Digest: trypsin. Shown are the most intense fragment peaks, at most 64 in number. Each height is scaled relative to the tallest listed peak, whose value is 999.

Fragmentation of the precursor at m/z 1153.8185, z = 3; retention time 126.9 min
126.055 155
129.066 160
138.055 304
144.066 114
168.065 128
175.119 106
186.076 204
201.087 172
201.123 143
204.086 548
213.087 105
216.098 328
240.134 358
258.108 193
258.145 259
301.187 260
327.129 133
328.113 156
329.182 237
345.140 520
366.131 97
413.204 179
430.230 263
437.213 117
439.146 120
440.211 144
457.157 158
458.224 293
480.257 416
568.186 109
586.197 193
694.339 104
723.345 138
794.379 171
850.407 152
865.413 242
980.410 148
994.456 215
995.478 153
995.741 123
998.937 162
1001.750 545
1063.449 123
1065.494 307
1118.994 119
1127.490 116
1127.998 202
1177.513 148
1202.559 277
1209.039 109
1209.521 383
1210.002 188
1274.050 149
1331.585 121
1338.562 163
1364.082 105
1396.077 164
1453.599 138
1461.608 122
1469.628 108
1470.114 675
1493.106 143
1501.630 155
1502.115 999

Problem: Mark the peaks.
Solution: 175.119 y1, 201.123 b2, 216.098 int. SGA, 240.134 b3-H2O, 258.108 int. GAE, 258.145 b3, 301.187 a4, 328.113 int. PDD, 329.182 b4, 345.140 int. SGAE, 430.230 a5, 440.211 b5-H2O, 457.157 int. EPDD, 458.224 b5, 480.257 y4, 586.197 int. PDDEE, 723.345 y6, 794.379 y7, 865.413 y8, 994.456 y9, 998.937 y17^2, 1063.449 y18^2, 1065.494 y10, 1127.490 y19^2, 1127.998 y19^2 isotope, 1202.559 y11, 1331.585 y12, 1493.106 y25-NH3^2, 1501.630 y25^2

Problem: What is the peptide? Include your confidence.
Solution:
1) LSGAEPDDEEYQEFEEM[+15.9949]LEHAEAAQDFASR 99%